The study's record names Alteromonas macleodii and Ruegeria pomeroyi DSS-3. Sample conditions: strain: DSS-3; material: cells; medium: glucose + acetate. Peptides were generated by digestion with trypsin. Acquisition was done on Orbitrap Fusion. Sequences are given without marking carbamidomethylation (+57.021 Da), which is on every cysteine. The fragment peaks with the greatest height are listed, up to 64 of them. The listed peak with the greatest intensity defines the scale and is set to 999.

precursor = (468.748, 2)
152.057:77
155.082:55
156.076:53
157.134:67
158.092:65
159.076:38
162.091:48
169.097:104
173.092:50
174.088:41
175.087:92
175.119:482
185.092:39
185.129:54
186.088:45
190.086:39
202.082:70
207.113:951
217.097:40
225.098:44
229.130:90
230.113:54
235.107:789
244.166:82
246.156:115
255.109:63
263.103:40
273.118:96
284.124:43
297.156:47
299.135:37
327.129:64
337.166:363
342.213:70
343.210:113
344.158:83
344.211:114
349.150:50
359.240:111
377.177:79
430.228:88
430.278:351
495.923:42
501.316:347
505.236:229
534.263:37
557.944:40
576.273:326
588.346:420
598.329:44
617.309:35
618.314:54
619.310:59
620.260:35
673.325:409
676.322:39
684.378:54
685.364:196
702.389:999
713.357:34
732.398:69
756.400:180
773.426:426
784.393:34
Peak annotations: 175.119 -> y1 +R | 246.156 -> y2 +A | 359.240 -> y3 +L | 430.278 -> y4 +A | 501.316 -> y5 +A | 588.346 -> y6 +S | 702.389 -> y7 +N | 773.426 -> y8 +A | 235.107 -> b2 +YA | 349.150 -> b3 +N | 158.092 -> y1-NH3 | 229.130 -> y2-NH3 | 342.213 -> y3-NH3 | 684.378 -> y7-H2O | 685.364 -> y7-NH3 | 756.400 -> y8-NH3 | 217.097 -> b2-H2O | 673.325 -> b7-H2O | 207.113 -> a2 | 157.134 -> int. AL-CO | 159.076 -> int. SA | 174.088 -> int. NS-CO | 185.129 -> int. AL | 186.088 -> int. AN | 202.082 -> int. NS | 230.113 -> int. SAA | 255.109 -> int. ANS-H2O | 273.118 -> int. ANS | 344.158 -> int. ANSA
Interpretation: YANSAALAR
Chance of being right: 0.99
Mods: none | Molecular formula: C40H65N13O13 | Monoisotopic mass: 935.4825 Da | Share of listed intensity explained: 71% | Bonds covered: 8 of 8 | Source protein: Glycosyl transferase family 2 (SPO1016, Q5LUN7) | Protein positions: 231-239 | Protein's organism: Ruegeria pomeroyi | Residues the ladder does not order: none